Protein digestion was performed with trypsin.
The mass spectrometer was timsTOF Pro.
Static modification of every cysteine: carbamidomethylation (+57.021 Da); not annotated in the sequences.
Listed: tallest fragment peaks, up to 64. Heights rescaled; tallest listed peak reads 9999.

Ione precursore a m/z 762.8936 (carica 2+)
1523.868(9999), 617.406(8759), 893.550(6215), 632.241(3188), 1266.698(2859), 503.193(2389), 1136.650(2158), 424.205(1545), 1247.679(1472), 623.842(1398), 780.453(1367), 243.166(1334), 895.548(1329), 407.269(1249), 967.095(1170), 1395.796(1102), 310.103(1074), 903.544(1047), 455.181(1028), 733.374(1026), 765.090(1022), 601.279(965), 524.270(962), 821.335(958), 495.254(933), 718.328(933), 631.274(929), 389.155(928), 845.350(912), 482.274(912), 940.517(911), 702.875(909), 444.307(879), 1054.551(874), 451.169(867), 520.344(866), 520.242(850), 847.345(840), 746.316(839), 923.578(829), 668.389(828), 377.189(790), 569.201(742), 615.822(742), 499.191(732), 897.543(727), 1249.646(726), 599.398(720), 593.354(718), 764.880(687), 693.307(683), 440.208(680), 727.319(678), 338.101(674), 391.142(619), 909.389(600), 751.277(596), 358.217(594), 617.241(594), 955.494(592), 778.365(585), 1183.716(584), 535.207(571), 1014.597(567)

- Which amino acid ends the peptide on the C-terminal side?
  K = lysine.

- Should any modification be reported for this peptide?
  No modification to report.

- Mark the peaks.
  407.269,y3 +FLK
520.344,y4 +I
617.406,y5 +P
780.453,y6 +Y
893.550,y7 +L
1136.650,y9 +NE
389.155,b3 +MEQ
503.193,b4 +N
632.241,b5 +E
243.166,y2-NH3
1247.679,y10-NH3
623.842,y10-H2O 2+
727.319,b6-H2O
358.217,int PIF
520.242,int NELY

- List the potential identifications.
  MEQNELYPIFLK (prob. 99%)

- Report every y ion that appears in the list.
  y3, y4, y5, y6, y7 and y9.

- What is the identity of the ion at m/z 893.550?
  The m/z 893.550 peak is y7, meaning the last 7 residues (LYPIFLK), charge 1+.